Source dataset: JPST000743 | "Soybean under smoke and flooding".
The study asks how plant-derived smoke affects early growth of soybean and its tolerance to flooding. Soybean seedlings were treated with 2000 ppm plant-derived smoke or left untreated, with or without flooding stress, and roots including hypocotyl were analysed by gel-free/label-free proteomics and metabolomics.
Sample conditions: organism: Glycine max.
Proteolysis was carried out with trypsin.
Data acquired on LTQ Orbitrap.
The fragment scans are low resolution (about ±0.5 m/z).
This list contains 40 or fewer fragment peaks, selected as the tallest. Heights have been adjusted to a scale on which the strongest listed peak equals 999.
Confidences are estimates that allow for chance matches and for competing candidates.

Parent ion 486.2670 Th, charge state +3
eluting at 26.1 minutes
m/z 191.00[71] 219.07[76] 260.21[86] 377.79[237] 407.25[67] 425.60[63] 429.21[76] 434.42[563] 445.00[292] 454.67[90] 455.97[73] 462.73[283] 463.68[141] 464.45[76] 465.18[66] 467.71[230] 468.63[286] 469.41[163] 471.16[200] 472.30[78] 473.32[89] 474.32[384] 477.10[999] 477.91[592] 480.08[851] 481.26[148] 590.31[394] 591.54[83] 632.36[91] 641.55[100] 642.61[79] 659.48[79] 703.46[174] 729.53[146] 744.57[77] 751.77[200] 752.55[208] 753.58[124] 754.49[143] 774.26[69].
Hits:
1) RVEQQLINDVSR (prob. 90%)
Modified residues: none
Monoisotopic mass: 1455.7794 Da
Error: -0.2 ppm
Bonds covered: 3 of 11
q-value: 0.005
Measured neutral mass: 1455.779 Da
Order taken from the database: R1-Q5, N8-R12
Peak identities: 377.79: b6²⁺, 434.42: b7²⁺, 590.31: y5, 641.55: b5, 703.46: y6, 754.49: b6